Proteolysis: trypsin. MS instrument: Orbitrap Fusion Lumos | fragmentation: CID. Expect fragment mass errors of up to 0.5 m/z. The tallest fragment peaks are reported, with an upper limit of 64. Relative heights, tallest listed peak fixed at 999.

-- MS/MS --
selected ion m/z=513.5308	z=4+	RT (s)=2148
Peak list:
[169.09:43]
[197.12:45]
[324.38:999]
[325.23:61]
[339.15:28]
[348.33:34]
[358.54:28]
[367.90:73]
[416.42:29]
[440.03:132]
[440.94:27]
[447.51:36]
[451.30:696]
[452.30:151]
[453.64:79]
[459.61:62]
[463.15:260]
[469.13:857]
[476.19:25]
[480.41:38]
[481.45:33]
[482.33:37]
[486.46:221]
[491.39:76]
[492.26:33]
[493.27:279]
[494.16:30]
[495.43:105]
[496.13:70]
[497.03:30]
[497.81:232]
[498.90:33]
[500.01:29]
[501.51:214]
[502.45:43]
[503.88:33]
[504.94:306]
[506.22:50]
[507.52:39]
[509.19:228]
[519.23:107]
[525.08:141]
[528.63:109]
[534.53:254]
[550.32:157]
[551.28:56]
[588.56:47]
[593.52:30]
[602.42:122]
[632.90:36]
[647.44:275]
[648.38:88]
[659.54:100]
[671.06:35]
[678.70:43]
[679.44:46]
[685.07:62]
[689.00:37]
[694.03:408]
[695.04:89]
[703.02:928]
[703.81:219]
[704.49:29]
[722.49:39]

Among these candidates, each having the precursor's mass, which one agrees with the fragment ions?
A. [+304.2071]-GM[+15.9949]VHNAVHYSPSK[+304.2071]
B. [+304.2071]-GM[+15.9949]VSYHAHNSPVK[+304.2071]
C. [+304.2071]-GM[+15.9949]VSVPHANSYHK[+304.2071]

Selected: B, [+304.2071]-GM[+15.9949]VSYHAHNSPVK[+304.2071]. Matched fragment ions of the b and y series: 6 for A, 20 for B and 10 for C.

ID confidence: 99%
Peak labels: y1 451.30; y2 550.32; y3 647.44; y3^2+ 324.38; y6^2+ 493.27; y10^2+ 722.49; b2 509.19; b8^2+ 602.42; b9^2+ 659.54; b9^3+ 440.03; b10^2+ 703.02; b10^3+ 469.13; b11^3+ 501.51; b12^3+ 534.53; b10-H2O^2+ 694.03; y1 iso1 452.30; y2 iso1 551.28; y3 iso1 648.38